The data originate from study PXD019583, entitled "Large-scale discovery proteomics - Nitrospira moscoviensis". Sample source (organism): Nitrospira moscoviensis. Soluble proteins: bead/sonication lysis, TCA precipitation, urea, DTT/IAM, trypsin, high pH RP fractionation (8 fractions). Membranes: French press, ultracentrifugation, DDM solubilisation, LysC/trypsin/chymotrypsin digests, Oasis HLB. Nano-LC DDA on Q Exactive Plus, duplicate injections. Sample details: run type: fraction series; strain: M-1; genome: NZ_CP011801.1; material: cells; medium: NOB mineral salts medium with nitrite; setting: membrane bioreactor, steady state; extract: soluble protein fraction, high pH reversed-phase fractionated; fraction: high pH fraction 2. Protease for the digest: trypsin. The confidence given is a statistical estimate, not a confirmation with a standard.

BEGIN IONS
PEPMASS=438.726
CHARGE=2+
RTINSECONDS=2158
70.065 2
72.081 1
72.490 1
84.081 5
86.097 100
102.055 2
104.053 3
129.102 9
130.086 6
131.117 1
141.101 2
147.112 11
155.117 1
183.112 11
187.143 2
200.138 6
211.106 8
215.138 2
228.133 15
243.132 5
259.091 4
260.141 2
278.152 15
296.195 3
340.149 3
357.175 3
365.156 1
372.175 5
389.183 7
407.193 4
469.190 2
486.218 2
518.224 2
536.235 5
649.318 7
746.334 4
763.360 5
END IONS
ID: LNLEEMK [very high, 99%]
PTMs: none; Molecular formula: C37H65N9O13S; Theoretical neutral mass: 875.4423 Da; Backbone bonds with an ion: 6 of 6; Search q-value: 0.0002; Species: Nitrospira moscoviensis; Precursor neutral mass: 875.437 Da; Order taken from the database: none
Annotation: 147.112 = y1, 278.152 = y2, 407.193 = y3, 536.235 = y4, 649.318 = y5, 763.360 = y6, 228.133 = b2, 129.102 = y1-H2O, 130.086 = y1-NH3, 260.141 = y2-H2O, 389.183 = y3-H2O, 518.224 = y4-H2O, 746.334 = y6-NH3, 211.106 = b2-NH3, 200.138 = a2, 215.138 = LE-CO internal, 243.132 = LE internal, 259.091 = EE internal, 357.175 = NLE internal, 372.175 = LEE internal, 486.218 = NLEE internal, 84.081 = immonium K-NH3, 86.097 = immonium L/I, 102.055 = immonium E, 104.053 = immonium M